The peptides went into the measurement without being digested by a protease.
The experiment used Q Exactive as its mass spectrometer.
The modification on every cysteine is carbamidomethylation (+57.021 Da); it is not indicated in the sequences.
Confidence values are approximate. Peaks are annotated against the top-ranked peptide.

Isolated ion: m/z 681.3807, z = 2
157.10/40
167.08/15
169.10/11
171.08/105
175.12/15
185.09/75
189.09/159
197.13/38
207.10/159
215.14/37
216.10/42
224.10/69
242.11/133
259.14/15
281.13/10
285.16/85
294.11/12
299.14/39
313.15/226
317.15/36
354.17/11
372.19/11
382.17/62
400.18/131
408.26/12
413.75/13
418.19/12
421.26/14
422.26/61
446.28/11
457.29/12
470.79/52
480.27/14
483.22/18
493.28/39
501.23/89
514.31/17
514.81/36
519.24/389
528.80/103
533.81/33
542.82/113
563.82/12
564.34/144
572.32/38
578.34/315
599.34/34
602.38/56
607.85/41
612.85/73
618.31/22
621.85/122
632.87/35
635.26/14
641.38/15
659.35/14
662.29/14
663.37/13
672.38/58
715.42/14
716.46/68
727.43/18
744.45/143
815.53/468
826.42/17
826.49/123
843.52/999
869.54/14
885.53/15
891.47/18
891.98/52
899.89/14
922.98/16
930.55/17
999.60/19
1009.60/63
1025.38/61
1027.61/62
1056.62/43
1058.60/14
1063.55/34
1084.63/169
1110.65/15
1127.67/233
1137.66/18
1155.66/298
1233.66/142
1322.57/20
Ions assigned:
- 207.10: y2+ +ST
- 519.24: y6+
- 618.31: y7+ +V
- 1063.55: y11+
- 1233.66: y13+ +GL
- 446.28: b4+
- 602.38: b5+ +R
- 744.45: b7+ +AA
- 843.52: b8+ +V
- 422.26: b8++
- 470.79: b9++ +P
- 1027.61: b10+ +S
- 514.31: b10++
- 1084.63: b11+ +G
- 542.82: b11++
- 1155.66: b12+ +A
- 578.34: b12++
- 621.85: b13++ +S
- 189.09: y2-H2O+
- 317.15: y4-H2O+
- 501.23: y6-H2O+
- 169.10: b2-NH3+
- 727.43: b7-NH3+
- 826.49: b8-NH3+
- 413.75: b8-NH3++
- 1009.60: b10-H2O+
- 533.81: b11-H2O++
- 1137.66: b12-H2O+
- 612.85: b13-H2O++
- 716.46: a7+
- 815.53: a8+
- 1127.67: a12+
- 672.38: precursor-H2O++
- 157.10: int(PS-CO)
- 167.08: int(PS-H2O)
- 185.09: int(PS)
- 197.13: int(VP)
- 216.10: int(SGA)
- 224.10: int(PSG-H2O)
- 242.11: int(PSG)
- 313.15: int(PSGA)
- 400.18: int(PSGAS)
Proposed peptide: KGLFRAAVPSGAST - firm, 99%
PTMs: none | Formula: C60H100N18O18 | Calculated monoisotopic mass: 1360.7463 Da | Backbone bonds with an ion: 11 of 13 | Residues whose order the peaks leave open: G2-L3